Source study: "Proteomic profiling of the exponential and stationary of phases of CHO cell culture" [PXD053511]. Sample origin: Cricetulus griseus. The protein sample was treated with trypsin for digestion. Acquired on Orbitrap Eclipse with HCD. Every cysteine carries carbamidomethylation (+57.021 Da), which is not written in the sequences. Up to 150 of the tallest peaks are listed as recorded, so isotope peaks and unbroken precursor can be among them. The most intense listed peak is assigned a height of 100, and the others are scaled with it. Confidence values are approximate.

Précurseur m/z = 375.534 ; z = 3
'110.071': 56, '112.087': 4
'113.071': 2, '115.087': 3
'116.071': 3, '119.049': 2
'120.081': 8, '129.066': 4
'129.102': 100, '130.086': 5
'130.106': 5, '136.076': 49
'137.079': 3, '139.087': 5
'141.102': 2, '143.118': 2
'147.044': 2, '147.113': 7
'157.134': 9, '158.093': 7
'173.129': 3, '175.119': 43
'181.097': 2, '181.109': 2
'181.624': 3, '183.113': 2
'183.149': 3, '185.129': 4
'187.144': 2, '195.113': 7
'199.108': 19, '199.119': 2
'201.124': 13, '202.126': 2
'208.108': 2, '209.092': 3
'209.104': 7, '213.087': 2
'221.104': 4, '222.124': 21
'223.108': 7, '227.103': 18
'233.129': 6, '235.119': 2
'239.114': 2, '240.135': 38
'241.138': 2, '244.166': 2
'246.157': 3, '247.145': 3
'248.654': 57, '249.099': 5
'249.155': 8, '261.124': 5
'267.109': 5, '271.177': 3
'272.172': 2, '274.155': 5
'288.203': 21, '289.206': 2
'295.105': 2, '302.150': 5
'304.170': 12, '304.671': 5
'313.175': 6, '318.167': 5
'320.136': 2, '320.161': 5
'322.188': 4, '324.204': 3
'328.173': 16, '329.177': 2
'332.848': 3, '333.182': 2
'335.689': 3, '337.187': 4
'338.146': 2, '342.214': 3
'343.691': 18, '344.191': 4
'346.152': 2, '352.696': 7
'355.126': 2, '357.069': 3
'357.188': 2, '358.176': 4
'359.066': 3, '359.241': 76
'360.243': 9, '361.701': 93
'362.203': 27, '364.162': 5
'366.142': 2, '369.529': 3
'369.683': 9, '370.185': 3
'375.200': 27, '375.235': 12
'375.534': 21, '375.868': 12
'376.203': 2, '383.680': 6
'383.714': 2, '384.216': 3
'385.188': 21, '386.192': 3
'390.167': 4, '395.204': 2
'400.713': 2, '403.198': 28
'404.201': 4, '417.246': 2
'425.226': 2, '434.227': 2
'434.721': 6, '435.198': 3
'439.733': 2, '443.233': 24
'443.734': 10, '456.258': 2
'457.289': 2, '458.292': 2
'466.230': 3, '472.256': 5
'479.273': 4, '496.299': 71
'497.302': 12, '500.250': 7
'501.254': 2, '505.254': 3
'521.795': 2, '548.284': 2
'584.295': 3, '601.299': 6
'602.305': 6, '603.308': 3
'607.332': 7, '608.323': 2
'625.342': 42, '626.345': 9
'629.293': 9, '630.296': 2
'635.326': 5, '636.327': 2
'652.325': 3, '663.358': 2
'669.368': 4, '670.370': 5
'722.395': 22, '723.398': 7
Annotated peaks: 110.071 imm(H), 112.087 imm(R-NH3), 136.076 imm(Y), 137.079 imm(Y) 13C, 157.134 int AI-CO, 158.093 y1-NH3+, 175.119 y1+, 181.109 int HA-CO, 185.129 int AI, 199.108 int PE-CO, 209.092 int PE-H2O, 209.104 int HA, 222.124 b2-H2O+, 223.108 b2-NH3+, 227.103 int PE, 233.129 int YP-CO, 239.114 int EH-CO, 240.135 b2+, 241.138 b2+ 13C, 248.654 y4++, 249.099 int EH-H2O, 249.155 y4++ 13C, 261.124 int YP, 267.109 int EH, 271.177 y2-NH3+, 288.203 y2+, 289.206 y2+ 13C, 304.170 y5-H2O++, 304.671 y5-H2O++ 13C, 313.175 y5++, 320.136 int EHA-H2O, 322.188 int HAI, 338.146 int EHA, 342.214 y3-NH3+, 346.152 int PEH-H2O, 352.696 y6-H2O++, 359.241 y3+, 360.243 y3+ 13C, 361.701 y6++, 362.203 y6++ 13C, 364.162 int PEH, 369.529 precursor-H2O+++, 375.534 precursor+++, 375.868 precursor+++ 13C, 376.203 precursor+++ 13C2, 383.680 b6++, 385.188 b3-H2O+, 386.192 b3-H2O+ 13C, 390.167 int YPE, 403.198 b3+, 404.201 b3+ 13C, 434.227 y7-H2O++, 434.721 y7-NH3++, 435.198 int PEHA, 443.233 y7++, 443.734 y7++ 13C, 472.256 a4+, 479.273 y4-NH3+, 496.299 y4+, 497.302 y4+ 13C, 500.250 b4+, 501.254 b4+ 13C, 548.284 int PEHAI, 601.299 a5+, 607.332 y5-H2O+, 625.342 y5+, 626.345 y5+ 13C, 629.293 b5+, 630.296 b5+ 13C, 722.395 y6+, 723.398 y6+ 13C
Peptide call: (-17.03)-QKYPEHAIR (prob. 99%)
PTMs: cyclisation to pyroglutamate on the N-terminus | Elemental formula: C51H77N15O14 | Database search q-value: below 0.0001 | Observed mass: 1123.580 Da | Stretches of unproven order: Q1-K2
Likely co-fragmented peptide: NRGPPPSWGR, charge 3, m/z 375.20; its peaks: 328.173 b3+, 425.226 b4+, 505.254 y4+, 602.305 y5+